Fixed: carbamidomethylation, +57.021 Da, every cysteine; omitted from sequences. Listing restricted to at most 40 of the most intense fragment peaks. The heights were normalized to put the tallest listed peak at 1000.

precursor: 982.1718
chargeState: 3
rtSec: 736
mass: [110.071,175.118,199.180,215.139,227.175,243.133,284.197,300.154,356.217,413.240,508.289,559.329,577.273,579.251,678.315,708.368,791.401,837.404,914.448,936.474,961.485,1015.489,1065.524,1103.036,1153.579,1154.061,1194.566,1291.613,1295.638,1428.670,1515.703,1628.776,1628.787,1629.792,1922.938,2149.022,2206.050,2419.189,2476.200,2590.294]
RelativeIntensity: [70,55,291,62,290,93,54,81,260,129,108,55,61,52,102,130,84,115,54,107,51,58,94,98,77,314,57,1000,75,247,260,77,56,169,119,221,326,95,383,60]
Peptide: LLELGITGPEGHVLSHPEEVEAEAVYR [99%]
Mods: none; Molecular formula: C131H206N34O43; Backbone bonds with an ion: 17 of 26; Observed mass: 2943.494 Da; Order not shown by the fragments: I6-T7, G8-E10, G11-V13, A22-E23, A24-Y26
Marked peaks:
110.07: immonium H
175.12: y1+
199.18: a2+
215.14: int(IT)
227.18: b2+
243.13: int(LE)
284.20: int(LGI)
300.15: int(ELG)
356.22: b3+
413.24: int(LELG)
508.29: y4+
708.37: y6+
837.40: y7+
936.47: y8+
961.49: y17++
1065.52: y9+
1103.04: y20++
1194.57: y10+
1291.61: y11+
1428.67: y12+
1515.70: y13+
1628.79: y14+
2419.19: y22+
2476.20: y23+

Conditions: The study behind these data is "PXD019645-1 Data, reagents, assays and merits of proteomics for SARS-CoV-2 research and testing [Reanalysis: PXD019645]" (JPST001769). The data also served to build spectral libraries for DIA and PRM assays of SARS-CoV-2 proteins. Proteolysis: trypsin. Which instrument? Orbitrap Fusion Lumos.